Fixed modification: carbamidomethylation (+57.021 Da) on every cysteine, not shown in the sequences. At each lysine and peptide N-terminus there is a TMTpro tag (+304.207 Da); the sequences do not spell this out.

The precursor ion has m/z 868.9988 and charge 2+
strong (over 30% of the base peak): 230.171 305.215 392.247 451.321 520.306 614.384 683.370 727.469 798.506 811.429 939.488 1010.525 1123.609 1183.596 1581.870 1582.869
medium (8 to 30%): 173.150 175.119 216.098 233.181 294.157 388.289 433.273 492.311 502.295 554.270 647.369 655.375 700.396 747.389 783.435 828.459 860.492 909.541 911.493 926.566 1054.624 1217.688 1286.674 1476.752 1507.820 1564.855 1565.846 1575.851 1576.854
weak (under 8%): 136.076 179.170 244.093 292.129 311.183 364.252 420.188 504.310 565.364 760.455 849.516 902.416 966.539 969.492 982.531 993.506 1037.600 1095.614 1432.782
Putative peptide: SQYQQAIYK (secure)
Modified residues: only the fixed ones; Chemical formula: C67[13C]14H127N15[15N]4O22; Mass error: +4.4 ppm; Explained intensity: 60%; From protein: Protein arginine N-methyltransferase 5 (PRMT5, O14744)
Fragment assignments: 451.321 is y1+; 614.384 is y2+; 727.469 is y3+; 798.506 is y4+; 926.566 is y5+; 1054.624 is y6+; 1217.688 is y7+; 392.247 is b1+; 520.306 is b2+; 683.370 is b3+; 811.429 is b4+; 939.488 is b5+; 1010.525 is b6+; 1123.609 is b7+; 1286.674 is b8+; 909.541 is y5-NH3+; 1037.600 is y6-NH3+; 502.295 is b2-H2O+; 993.506 is b6-NH3+; 364.252 is a1+; 492.311 is a2+; 655.375 is a3+; 783.435 is a4+; 911.493 is a5+; 982.531 is a6+; 1095.614 is a7+; 292.129 is QY internal; 420.188 is QYQ internal; 136.076 is imm Y; 305.215 is cleaved tag

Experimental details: The biological material was derived from Homo sapiens. Sample conditions: material: cells; health: childhood B cell precursor acute lymphoblastic leukemia; extract: soluble protein after heat treatment; fraction: 56. The protease used was trypsin. Fragmentation by HCD; spectra measured on Q Exactive HF.